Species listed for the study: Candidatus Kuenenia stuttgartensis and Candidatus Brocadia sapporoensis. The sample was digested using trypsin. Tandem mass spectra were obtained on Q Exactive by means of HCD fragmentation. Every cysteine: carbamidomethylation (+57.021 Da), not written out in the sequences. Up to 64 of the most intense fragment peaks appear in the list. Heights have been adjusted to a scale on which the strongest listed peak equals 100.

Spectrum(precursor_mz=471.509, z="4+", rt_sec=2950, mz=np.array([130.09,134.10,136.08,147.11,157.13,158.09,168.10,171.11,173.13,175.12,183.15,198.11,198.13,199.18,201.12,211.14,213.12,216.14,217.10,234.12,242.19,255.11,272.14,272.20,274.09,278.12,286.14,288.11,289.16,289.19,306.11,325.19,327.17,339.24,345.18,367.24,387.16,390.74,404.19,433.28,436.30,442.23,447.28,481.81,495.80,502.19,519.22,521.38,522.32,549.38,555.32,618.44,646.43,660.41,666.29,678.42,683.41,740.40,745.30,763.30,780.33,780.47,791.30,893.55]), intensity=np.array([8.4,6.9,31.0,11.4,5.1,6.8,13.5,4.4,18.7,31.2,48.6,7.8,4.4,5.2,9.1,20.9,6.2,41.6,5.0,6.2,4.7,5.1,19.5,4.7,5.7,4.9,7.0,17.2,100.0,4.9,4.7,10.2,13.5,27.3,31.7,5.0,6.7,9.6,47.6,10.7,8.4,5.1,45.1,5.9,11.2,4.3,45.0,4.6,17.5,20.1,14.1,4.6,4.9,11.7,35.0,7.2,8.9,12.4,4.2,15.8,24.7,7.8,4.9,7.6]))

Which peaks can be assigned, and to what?
y1 175.12
y2 289.16
y3 404.19
y4 519.22
y5 666.29
y6 780.33
b2 216.14
b3 345.18
b4 442.23
b5 555.32
b6 683.41
b7 780.47
b7^2+ 390.74
b8 893.55
b8^2+ 447.28
b9^2+ 495.80
y1-17 158.09
y2-17 272.14
y3-17 387.16
y4-17 502.19
y6-17 763.30
b2-18 198.13
b3-18 327.17
internal PI-28 183.15
internal PI 211.14
internal IK 242.19
internal PIN 325.19
internal PIK 339.24
internal PIKP 436.30
internal PIKPI 549.38

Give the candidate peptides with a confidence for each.
SKEPIKPIPINFDDNR 0.99